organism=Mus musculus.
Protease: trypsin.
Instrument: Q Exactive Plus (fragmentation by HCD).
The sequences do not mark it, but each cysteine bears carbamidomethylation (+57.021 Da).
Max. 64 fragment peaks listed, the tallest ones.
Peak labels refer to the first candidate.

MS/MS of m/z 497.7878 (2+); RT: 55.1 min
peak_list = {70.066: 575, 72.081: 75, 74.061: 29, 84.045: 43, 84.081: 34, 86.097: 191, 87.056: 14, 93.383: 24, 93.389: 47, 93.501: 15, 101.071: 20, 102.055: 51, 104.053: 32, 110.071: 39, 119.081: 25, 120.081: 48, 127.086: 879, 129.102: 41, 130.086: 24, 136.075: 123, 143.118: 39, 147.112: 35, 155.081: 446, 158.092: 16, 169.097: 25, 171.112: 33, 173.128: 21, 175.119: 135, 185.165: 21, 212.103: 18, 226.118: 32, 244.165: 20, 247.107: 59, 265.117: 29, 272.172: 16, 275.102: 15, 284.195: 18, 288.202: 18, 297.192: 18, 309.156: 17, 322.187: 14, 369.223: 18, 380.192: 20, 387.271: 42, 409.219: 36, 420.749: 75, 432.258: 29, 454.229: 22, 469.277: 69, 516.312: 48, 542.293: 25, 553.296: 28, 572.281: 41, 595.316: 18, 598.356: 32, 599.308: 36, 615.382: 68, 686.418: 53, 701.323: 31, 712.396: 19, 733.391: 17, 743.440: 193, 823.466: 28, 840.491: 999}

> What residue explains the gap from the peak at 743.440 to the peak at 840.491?
A residue mass of 97.053, that of proline (P), matches the observed gap of 97.051.

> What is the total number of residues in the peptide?
10 residues long.

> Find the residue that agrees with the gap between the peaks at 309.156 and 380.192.
With a residue mass of 71.037, alanine (A) matches the gap of 71.036.

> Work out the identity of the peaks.
840.491 → y8
127.086 → a2
70.066 → imm P
155.081 → b2
743.440 → y7
86.097 → imm L/I
175.119 → y1
420.749 → y8^2+
72.081 → imm V
469.277 → y9^2+
615.382 → y5
686.418 → y6
102.055 → imm E
516.312 → y4
84.045 → imm E-H2O
387.271 → y3
143.118 → internal-AV-CO
171.112 → internal-AV
226.118 → internal-PGA
598.356 → y5-NH3
553.296 → internal-PGAVEV
823.466 → y8-NH3
454.229 → internal-PGAVE
380.192 → b5
288.202 → y2
309.156 → b4
158.092 → y1-NH3

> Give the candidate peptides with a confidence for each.
GPPGAVEVIR
Confidence in the match: confident, 99%

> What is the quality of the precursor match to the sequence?
+0.3 ppm, based on a calculated m/z of 497.7876.